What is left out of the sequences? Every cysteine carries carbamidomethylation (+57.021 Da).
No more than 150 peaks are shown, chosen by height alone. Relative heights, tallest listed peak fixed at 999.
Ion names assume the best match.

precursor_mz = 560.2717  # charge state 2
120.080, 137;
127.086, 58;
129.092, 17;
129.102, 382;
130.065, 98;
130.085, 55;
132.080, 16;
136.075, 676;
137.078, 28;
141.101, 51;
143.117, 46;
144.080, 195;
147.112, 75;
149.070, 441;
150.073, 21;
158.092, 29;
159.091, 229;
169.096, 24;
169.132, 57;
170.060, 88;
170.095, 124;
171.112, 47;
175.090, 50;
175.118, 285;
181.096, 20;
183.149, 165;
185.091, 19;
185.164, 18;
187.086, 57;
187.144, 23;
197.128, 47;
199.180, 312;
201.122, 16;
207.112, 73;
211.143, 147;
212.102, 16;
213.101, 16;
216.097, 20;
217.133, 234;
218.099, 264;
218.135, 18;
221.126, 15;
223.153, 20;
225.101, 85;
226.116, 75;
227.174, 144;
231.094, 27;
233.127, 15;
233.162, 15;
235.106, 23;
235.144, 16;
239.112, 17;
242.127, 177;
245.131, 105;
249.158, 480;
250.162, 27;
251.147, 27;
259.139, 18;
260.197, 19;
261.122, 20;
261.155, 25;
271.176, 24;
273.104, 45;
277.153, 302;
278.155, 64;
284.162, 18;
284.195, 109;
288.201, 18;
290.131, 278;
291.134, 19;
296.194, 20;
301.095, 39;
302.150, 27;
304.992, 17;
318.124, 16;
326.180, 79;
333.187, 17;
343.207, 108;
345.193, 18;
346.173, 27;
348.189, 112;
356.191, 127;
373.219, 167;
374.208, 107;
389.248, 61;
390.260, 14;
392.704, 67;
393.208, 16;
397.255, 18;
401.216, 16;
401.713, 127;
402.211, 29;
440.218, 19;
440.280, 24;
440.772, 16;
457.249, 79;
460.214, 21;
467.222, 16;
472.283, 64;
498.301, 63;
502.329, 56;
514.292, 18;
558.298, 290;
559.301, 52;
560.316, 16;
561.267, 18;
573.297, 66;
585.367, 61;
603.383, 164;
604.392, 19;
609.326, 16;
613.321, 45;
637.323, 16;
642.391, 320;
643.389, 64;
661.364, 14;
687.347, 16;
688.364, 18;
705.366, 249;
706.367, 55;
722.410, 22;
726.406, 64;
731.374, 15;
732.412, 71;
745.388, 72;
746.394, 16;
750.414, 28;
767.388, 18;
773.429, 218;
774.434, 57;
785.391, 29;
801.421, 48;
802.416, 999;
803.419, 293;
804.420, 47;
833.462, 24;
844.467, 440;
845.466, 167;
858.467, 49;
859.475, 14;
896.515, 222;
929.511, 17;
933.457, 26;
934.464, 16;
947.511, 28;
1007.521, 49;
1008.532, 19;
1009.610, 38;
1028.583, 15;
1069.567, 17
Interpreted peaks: 175.118 = y_1 +R, 343.207 = y_3 +PA, 457.249 = y_4 +N, 558.298 = y_5 +T, 705.366 = y_6 +F, 802.416 = y_7 +P, 401.713 = y_7²⁺, 933.457 = y_8 +M, 318.124 = b_2 +WM, 158.092 = y_1-NH3, 326.180 = y_3-NH3, 785.391 = y_7-NH3, 392.704 = y_7-H2O²⁺, 290.131 = a_2, 346.173 = int(PFT), 460.214 = int(PFTN), 120.080 = F immonium, 159.091 = W immonium, 291.134 = a_2+i, 393.208 = y_7-H2O²⁺+i, 402.211 = y_7²⁺+i, 559.301 = y_5+i, 706.367 = y_6+i, 803.419 = y_7+i, 804.420 = y_7+2i, 934.464 = y_8+i
Leading candidate: WMPFTNPAR
Match confidence: 99%
Mods: none | Explained intensity: 27% | Protein match: DNA methyltransferase 1-associated protein 1 (Dmap1, Q9JI44) | Location: 97-105 | Observed mass: 1118.529 Da
Looks chimeric with: LYAMGLVPTR, 2+, precursor 560.81. Ions: 277.153 = b_2, 348.189 = b_3, 373.219 = y_3, 472.283 = y_4, 585.367 = y_5, 642.391 = y_6, 773.429 = y_7, 844.467 = y_8

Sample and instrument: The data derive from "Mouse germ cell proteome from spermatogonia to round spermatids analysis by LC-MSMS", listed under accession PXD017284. Derived from Mus musculus. Sample details: material: male germ cells; fraction: fraction 5. The peptides result from digestion with trypsin. Acquisition: HCD on Q Exactive HF.